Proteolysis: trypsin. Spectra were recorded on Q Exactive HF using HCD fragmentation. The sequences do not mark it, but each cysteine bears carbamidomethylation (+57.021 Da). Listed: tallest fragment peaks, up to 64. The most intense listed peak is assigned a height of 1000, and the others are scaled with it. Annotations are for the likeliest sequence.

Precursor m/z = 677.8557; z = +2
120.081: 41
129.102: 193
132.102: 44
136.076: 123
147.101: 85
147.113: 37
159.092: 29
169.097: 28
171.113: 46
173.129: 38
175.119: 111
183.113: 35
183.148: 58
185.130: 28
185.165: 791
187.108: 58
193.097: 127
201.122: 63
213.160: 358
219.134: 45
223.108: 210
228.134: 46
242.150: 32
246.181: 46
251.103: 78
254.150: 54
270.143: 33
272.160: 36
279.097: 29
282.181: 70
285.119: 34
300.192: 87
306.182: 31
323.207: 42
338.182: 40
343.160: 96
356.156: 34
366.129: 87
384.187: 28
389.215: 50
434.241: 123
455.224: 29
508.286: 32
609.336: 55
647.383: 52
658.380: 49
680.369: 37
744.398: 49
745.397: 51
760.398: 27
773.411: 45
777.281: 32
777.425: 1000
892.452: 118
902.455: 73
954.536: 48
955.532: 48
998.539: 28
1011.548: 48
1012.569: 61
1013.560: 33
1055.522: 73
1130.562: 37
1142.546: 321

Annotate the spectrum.
175.119: y1; 338.182: y2; 508.286: y4; 609.336: y5; 680.369: y6; 777.425: y7; 389.215: y7^2; 892.452: y8; 1055.522: y9; 1142.546: y10; 213.160: b2; 300.192: b3; 434.241: y3-NH3; 760.398: y7-NH3; 282.181: b3-H2O; 185.165: a2; 169.097: PA internal; 171.113: GI internal; 187.108: VS internal; 223.108: SY-CO internal; 251.103: SY internal; 254.150: TGI-H2O internal; 270.143: PAT internal; 272.160: TGI internal; 279.097: YD internal; 366.129: SYD internal; 136.076: immonium Y

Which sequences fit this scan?
1) LVSYDPATGIYR (confidence 99%)

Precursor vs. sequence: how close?
Theory gives m/z 677.8537; the error is then +2.9 ppm.

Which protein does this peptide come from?
PhoD-like phosphatase domain-containing protein (CHLRE_01g045150v5, A0A2K3E7N7), residues 40 to 51.